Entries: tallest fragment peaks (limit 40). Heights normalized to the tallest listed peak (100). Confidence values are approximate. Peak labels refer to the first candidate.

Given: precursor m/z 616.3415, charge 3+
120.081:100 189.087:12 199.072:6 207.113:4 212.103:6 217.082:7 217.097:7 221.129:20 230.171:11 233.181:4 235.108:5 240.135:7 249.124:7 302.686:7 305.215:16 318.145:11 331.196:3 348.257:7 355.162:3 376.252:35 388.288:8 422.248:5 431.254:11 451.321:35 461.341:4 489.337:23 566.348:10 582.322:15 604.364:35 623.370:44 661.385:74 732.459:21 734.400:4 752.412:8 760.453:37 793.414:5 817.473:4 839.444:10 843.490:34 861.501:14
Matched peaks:
- 451.321: y1
- 566.348: y2
- 623.370: y3
- 752.412: y4
- 839.444: y5
- 376.252: b1
- 489.337: b2
- 604.364: b3
- 661.385: b4
- 760.453: b5
- 861.501: b6
- 734.400: y4-H2O
- 843.490: b6-H2O
- 348.257: a1
- 461.341: a2
- 732.459: a5
- 189.087: int(SE-CO)
- 199.072: int(SE-H2O)
- 207.113: int(FS-CO)
- 217.082: int(SE)
- 217.097: int(FS-H2O)
- 221.129: int(TF-CO)
- 235.108: int(FS)
- 249.124: int(TF)
- 120.081: imm F
- 305.215: whole tag
Peptide call: (+304.21)-AIDGVTFSEGDK(+304.21)
P(correct): 0.99
Also possible: none in contention
Elemental formula: C69[13C]14H133N15[15N]4O27; Cleavages seen: 11 of 11; Source protein: Neural cell adhesion molecule 2 (Ncam2, Q6RKB3); Order taken from the database: none

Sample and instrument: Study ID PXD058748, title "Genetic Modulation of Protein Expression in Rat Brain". Organism: Rattus norvegicus. Conditions of this sample: material: whole brain. Proteolysis was carried out with trypsin. The fragmentation method was HCD, and the measurements were made on Orbitrap Fusion.